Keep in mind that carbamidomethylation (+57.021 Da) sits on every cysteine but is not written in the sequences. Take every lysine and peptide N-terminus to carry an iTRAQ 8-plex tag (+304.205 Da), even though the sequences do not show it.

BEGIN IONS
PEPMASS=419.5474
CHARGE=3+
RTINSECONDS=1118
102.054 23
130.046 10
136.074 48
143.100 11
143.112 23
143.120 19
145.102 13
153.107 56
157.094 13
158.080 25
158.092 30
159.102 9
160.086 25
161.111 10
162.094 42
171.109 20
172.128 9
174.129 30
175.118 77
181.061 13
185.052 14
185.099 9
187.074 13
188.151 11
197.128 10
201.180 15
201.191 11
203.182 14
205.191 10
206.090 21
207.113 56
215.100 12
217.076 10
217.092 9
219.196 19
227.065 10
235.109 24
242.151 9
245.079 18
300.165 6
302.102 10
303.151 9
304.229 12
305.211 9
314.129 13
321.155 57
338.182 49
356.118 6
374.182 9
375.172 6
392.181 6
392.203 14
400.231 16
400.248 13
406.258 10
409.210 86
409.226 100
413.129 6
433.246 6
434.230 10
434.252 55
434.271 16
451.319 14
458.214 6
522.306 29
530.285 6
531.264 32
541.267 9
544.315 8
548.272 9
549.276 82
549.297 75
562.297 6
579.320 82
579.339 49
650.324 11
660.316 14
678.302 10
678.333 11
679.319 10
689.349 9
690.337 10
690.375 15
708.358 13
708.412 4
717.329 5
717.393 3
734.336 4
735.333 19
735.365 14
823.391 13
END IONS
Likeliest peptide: EDEGIAYR (firm)
Mods: only the fixed ones
Molecular formula: C47[13C]7H85N14[15N]O19
Mass error: -11.7 ppm
Intensity explained: 41%
Interpreted peaks: immonium E at 102.054; immonium Y at 136.074; y1-NH3 at 158.092; y1 at 175.118; internal-GIA at 242.151; whole tag at 305.211; y2-NH3 at 321.155; y2 at 338.182; a1 at 406.258; y3 at 409.226; b1 at 434.252; y4 at 522.306; b2-H2O at 531.264; b2 at 549.276; y5-NH3 at 562.297; y5 at 579.320; a3 at 650.324; b3-H2O at 660.316; b3 at 678.333; y6 at 708.358; b4-H2O at 717.329; b4 at 735.333; y7 at 823.391

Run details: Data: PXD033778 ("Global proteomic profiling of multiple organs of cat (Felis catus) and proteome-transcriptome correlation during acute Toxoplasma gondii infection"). Sample origin: Felis catus. Sample conditions: time: 7 days post-infection. Enzyme used for proteolysis: trypsin. The measurements were made on TripleTOF 5600.